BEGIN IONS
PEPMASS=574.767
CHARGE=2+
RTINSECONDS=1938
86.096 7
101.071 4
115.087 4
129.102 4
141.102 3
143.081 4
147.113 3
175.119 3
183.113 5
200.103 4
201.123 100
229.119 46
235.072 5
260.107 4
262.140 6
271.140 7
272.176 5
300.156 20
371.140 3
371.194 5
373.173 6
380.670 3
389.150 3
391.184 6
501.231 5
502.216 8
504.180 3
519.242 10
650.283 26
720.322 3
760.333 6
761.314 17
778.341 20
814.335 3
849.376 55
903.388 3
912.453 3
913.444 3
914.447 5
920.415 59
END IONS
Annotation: 147.113 -> y1 +K | 262.140 -> y2 +D | 391.184 -> y3 +E | 519.242 -> y4 +Q | 650.283 -> y5 +M | 778.341 -> y6 +Q | 849.376 -> y7 +A | 920.415 -> y8 +A | 229.119 -> b2 +DL | 300.156 -> b3 +A | 371.194 -> b4 +A | 129.102 -> y1-H2O | 373.173 -> y3-H2O | 501.231 -> y4-H2O | 502.216 -> y4-NH3 | 760.333 -> y6-H2O | 761.314 -> y6-NH3 | 380.670 -> y6-H2O^2 | 903.388 -> y8-NH3 | 201.123 -> a2 | 115.087 -> internal AA-CO | 143.081 -> internal AA | 200.103 -> internal AQ | 260.107 -> internal QM | 271.140 -> internal AAQ | 371.140 -> internal MQE-H2O | 389.150 -> internal MQE | 504.180 -> internal MQED | 86.096 -> immonium L/I | 101.071 -> immonium Q
Best match: DLAAQMQEDK (99%)
Molecular formula: C46H77N13O19S
Calculated monoisotopic mass: 1147.5179 Da
Share of listed intensity explained: 93%
Backbone bonds with an ion: 8 of 9
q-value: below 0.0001
Source protein: Formin FRM1 (FRM1, S8F5G6)
Position in protein: 964-973
Measured neutral mass: 1147.519 Da

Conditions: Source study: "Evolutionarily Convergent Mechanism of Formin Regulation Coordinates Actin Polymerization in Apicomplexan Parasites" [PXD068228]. The sample derives from Toxoplasma gondii ME49. Conditions of this sample: strain: ME49; extract: in-gel tryptic digest. The protease used was trypsin. The experiment used Orbitrap Eclipse as its mass spectrometer.